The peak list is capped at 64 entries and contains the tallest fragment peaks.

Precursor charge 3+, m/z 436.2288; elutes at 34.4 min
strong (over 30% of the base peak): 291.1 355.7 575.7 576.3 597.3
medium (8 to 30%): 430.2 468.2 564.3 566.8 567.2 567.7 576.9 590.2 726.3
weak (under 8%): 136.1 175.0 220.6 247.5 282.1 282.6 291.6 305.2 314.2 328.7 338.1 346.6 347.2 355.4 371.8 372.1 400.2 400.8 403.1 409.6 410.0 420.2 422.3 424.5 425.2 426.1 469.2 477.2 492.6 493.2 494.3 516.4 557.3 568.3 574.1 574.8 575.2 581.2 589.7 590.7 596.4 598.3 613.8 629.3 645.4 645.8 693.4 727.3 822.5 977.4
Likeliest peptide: [+304.2071]-YEESYRR - 99%
Elemental formula: C51[13C]7H88N14[15N]2O18
Calculated mass: 1305.6638 Da
Bond coverage: 4 of 6
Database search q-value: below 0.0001
Species: Streptomyces formicae
Residues whose order the peaks leave open: S4-R6
Identified fragments: [(175.0, "y1"), (581.2, "y4"), (291.1, "y4²⁺"), (355.7, "y5²⁺"), (468.2, "b1"), (597.3, "b2"), (726.3, "b3"), (566.8, "b6²⁺"), (314.2, "y2-NH3"), (477.2, "y3-NH3"), (564.3, "y4-NH3"), (430.2, "p-H2O³⁺"), (469.2, "b1 M+1"), (598.3, "b2 M+1"), (727.3, "b3 M+1")]

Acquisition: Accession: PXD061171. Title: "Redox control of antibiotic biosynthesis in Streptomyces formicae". The sample analysed here came from Streptomyces formicae. Sample details: material: whole-cell biomass; medium: SFM agar; time: 5 days growth. The proteins underwent trypsin digestion. Recorded with CID fragmentation (instrument: Orbitrap Eclipse). Low-resolution MS/MS; allow 0.5 m/z on fragment masses.